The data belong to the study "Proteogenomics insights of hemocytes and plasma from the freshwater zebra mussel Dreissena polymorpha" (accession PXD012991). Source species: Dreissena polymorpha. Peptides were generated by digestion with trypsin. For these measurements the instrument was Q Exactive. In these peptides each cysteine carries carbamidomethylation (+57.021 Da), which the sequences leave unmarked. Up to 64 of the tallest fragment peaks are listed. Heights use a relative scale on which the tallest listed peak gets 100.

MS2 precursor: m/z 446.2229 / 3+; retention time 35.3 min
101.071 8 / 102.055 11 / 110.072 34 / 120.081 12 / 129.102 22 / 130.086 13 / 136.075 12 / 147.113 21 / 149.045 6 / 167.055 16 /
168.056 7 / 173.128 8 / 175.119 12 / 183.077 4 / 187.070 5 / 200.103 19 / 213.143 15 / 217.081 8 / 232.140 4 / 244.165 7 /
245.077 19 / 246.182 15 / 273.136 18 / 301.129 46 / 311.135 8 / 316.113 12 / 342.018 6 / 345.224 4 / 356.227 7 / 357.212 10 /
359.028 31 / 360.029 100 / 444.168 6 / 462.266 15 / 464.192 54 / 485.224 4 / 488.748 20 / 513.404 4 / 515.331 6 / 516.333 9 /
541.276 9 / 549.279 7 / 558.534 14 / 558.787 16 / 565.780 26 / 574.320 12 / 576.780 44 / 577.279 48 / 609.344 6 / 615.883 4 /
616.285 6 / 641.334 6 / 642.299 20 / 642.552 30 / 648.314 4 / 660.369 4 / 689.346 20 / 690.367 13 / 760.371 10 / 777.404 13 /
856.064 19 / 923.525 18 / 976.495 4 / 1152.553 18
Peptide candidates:
  HYYLADEAQVK (confidence 0.99)
PTMs: none; Monoisotopic mass: 1335.6459 Da; Precursor mass error: +0.7 ppm; Intensity explained: 37%; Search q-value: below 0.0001; Taxon: Dreissena polymorpha
Peaks accounted for:
101.071 8 "immonium Q" / 102.055 11 "immonium E" / 110.072 34 "immonium H" / 120.081 12 "n/a" / 129.102 22 "y1-H2O+" / 130.086 13 "y1-NH3+" / 136.075 12 "immonium Y" / 147.113 21 "y1+" / 149.045 6 "n/a" / 167.055 16 "n/a" /
168.056 7 "n/a" / 173.128 8 "n/a" / 175.119 12 "n/a" / 183.077 4 "n/a" / 187.070 5 "n/a" / 200.103 19 "n/a" / 213.143 15 "n/a" / 217.081 8 "n/a" / 232.140 4 "n/a" / 244.165 7 "n/a" /
245.077 19 "n/a" / 246.182 15 "y2+" / 273.136 18 "a2+" / 301.129 46 "b2+" / 311.135 8 "n/a" / 316.113 12 "ADE internal" / 342.018 6 "n/a" / 345.224 4 "n/a" / 356.227 7 "y3-H2O+" / 357.212 10 "y3-NH3+" /
359.028 31 "n/a" / 360.029 100 "n/a" / 444.168 6 "n/a" / 462.266 15 "n/a" / 464.192 54 "b3+" / 485.224 4 "n/a" / 488.748 20 "n/a" / 513.404 4 "n/a" / 515.331 6 "n/a" / 516.333 9 "n/a" /
541.276 9 "n/a" / 549.279 7 "a4+" / 558.534 14 "n/a" / 558.787 16 "n/a" / 565.780 26 "n/a" / 574.320 12 "y5+" / 576.780 44 "n/a" / 577.279 48 "b4+" / 609.344 6 "n/a" / 615.883 4 "n/a" /
616.285 6 "n/a" / 641.334 6 "n/a" / 642.299 20 "n/a" / 642.552 30 "n/a" / 648.314 4 "b5+" / 660.369 4 "n/a" / 689.346 20 "y6+" / 690.367 13 "n/a" / 760.371 10 "n/a" / 777.404 13 "n/a" /
856.064 19 "n/a" / 923.525 18 "n/a" / 976.495 4 "n/a" / 1152.553 18 "n/a"